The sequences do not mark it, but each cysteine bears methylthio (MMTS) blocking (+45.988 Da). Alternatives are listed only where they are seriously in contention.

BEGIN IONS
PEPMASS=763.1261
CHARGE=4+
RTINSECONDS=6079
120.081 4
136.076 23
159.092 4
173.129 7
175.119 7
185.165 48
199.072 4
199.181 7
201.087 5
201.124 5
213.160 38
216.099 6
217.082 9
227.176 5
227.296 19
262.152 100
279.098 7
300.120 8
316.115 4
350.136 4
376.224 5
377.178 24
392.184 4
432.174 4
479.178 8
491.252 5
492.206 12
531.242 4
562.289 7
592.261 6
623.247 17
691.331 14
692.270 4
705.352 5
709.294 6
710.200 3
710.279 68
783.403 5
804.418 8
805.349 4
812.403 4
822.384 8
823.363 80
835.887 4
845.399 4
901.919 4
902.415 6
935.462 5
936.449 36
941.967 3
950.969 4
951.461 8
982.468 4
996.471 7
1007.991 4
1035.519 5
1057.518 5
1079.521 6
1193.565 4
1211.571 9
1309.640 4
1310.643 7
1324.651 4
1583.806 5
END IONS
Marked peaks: {"175.119": "y1", "262.152": "y2", "377.178": "y3", "492.206": "y4", "623.247": "y5", "710.279": "y6", "823.363": "y7", "936.449": "y8", "1035.519": "y9", "213.160": "b2", "376.224": "b3", "491.252": "b4", "562.289": "b5", "691.331": "b6", "804.418": "b7", "1583.806": "b14", "950.969": "b17^2", "1007.991": "b18^2", "1057.518": "b19^2", "692.270": "y6-18", "805.349": "y7-18", "783.403": "b14-18^2", "941.967": "b17-18^2", "185.165": "a2", "173.129": "internal-IS-28", "199.072": "internal-TD-18", "199.181": "internal-IL-28", "201.087": "internal-AE", "201.124": "internal-IS", "216.099": "internal-SQ", "217.082": "internal-TD", "227.176": "internal-IL", "279.098": "internal-YD", "316.115": "internal-DAE", "350.136": "internal-YDA", "392.184": "internal-LYD", "432.174": "internal-TDTN", "479.178": "internal-YDAE", "136.076": "immonium Y"}
Best hit: VLYDAEISQIHQSVTDTNVILSMDN(+0.98)SR (0.99)
Modifications: deamidation on N25; Molecular formula: C129H209N35O48S; Theoretical neutral mass: 3048.4710 Da; Mass error: +1.4 ppm; Intensity explained: 81%; Backbone bonds with an ion: 17 of 26; Neutral mass: 3048.475 Da; Residues whose order the peaks leave open: V1-L2, S8-V14, T15-T17

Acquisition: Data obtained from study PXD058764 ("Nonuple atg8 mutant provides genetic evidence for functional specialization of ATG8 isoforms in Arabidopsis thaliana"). organism=Arabidopsis thaliana. Seedlings in ½ MS or nitrogen-free ½ MS overnight, 50 µM biotin 1 h; streptavidin pull-down, on-bead trypsin digestion; nanoLC C18 120 min gradient, Orbitrap Exploris 480 DDA with FAIMS (CV −45/−60/−75 V). The sample: strain: Col-0; material: seedlings, 7-day-old; extract: streptavidin pull-down of biotinylated proteins, on-bead trypsin digest. Protein digestion was performed with trypsin. MS2 spectra: HCD, acquired on Orbitrap Exploris 480.